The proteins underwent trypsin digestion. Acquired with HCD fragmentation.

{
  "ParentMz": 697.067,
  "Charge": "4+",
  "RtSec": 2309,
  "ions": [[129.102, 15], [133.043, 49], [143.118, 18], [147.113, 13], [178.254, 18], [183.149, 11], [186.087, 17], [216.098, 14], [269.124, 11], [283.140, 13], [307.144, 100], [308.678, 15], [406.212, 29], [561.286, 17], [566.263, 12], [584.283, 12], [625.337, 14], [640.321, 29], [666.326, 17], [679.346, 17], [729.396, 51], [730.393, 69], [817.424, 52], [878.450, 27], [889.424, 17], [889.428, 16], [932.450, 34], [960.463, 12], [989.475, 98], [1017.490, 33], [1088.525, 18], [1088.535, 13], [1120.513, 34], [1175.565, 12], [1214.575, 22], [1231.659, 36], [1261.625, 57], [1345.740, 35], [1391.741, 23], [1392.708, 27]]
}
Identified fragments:
- 147.113: y1
- 307.144: y2
- 406.212: y3
- 308.678: y5++
- 730.393: y7
- 817.424: y8
- 932.450: y9
- 989.475: y10
- 1120.513: y11
- 729.396: b6
- 889.428: b7
- 960.463: b8
- 1017.490: b9
- 1088.525: b10
- 1175.565: b11
- 666.326: b13++
- 129.102: y1-H2O
- 1214.575: b12-H2O
- 216.098: int. GAS
- 133.043: imm C(cam)
Possible sequences: {"IK(+57.02)DAMIC(+57.02)AGASGVSSC(+57.02)MGDSGGPLVC(+57.02)K": "30%", "(+57.02)-IKDAMIC(+57.02)AGASGVSSC(+57.02)MGDSGGPLVC(+57.02)K": "20%", "IKD(+57.02)AMIC(+57.02)AGASGVSSC(+57.02)MGDSGGPLVC(+57.02)K": "15%", "anything else": "35%"}
Positional isomers that this scan does not fully resolve.